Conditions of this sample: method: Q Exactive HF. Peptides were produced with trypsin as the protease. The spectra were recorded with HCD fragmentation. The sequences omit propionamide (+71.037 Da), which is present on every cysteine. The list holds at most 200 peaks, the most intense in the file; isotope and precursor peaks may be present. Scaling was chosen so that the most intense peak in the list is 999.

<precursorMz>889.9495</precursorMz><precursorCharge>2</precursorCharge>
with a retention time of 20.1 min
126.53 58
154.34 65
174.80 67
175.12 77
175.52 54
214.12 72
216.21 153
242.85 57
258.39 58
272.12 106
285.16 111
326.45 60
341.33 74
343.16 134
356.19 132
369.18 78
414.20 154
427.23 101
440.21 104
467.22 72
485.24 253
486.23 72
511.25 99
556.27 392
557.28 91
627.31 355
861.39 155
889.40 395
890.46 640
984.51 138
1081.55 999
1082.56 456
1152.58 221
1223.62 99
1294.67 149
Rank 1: EAAAAAAAAPPPEDEKAAK, 90%
Mods: none
Chemical formula: C76H123N21O28
Calculated mass: 1777.8846 Da
Precursor mass error: -0.1 ppm
Matched intensity: 60%
Bond coverage: 8 of 18
Measured neutral mass: 1777.884 Da
Residues whose order the peaks leave open: E1-A3, P11-K19
Peak assignments: 1081.55 (y10), 1082.56 (y10 iso1), 556.27 (b7), 627.31 (b8), 485.24 (b6), 1152.58 (y11), 414.20 (b5), 1294.67 (y13), 984.51 (y9), 343.16 (b4), 285.16 (internal-AAAA), 272.12 (b3), 1223.62 (y12), 486.23 (b6 iso1), 214.12 (internal-AAA), 467.22 (b6-18)